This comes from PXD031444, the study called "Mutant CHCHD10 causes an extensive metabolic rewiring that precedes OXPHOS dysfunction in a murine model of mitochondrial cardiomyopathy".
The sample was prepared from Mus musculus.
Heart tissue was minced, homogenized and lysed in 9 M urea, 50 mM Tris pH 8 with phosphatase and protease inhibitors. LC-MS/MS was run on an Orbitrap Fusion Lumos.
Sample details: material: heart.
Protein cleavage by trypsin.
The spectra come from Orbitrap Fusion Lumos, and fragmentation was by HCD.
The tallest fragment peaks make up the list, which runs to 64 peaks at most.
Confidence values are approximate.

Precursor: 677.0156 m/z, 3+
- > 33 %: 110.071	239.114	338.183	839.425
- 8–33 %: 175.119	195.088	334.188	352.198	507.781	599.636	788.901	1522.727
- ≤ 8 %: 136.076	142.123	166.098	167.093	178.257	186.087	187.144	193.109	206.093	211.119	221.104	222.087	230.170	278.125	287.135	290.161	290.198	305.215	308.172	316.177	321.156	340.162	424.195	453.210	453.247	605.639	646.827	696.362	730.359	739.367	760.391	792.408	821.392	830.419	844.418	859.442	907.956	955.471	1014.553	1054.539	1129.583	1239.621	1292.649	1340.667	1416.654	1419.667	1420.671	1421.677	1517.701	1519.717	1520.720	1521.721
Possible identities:
1. ITHTGQVYDEK(+304.21)DYR - 99%
Precursor mass error: +0.6 ppm
Matched intensity: 70%
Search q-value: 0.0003
Source protein: NADH dehydrogenase [ubiquinone] iron-sulfur protein 6, mitochondrial (Ndufs6, P52503)
Location: 31-44
Organism: Mus musculus
Observed mass: 2028.025 Da
Order not fixed by the main ion series: I1-T2, E10-K11
Peak identities:
ion	m/z
y1	175.119
y2	338.183
y3	453.210
y5	1014.553
y5(2+)	507.781
y6	1129.583
y7	1292.649
y7(2+)	646.827
y8(2+)	696.362
y9(2+)	760.391
y10(2+)	788.901
y11(2+)	839.425
y12(2+)	907.956
y12(3+)	605.639
b3	352.198
b4	453.247
y2-17	321.156
y11-18(2+)	830.419
b3-18	334.188
a2	187.144
internal GQ	186.087
internal TH-28	211.119
internal TH-18	221.104
internal TH	239.114
internal TGQ	287.135
internal THT	340.162
internal HTGQ	424.195
internal DEK(+304.21)D	792.408
immonium H	110.071
immonium Y	136.076
cleaved tag	305.215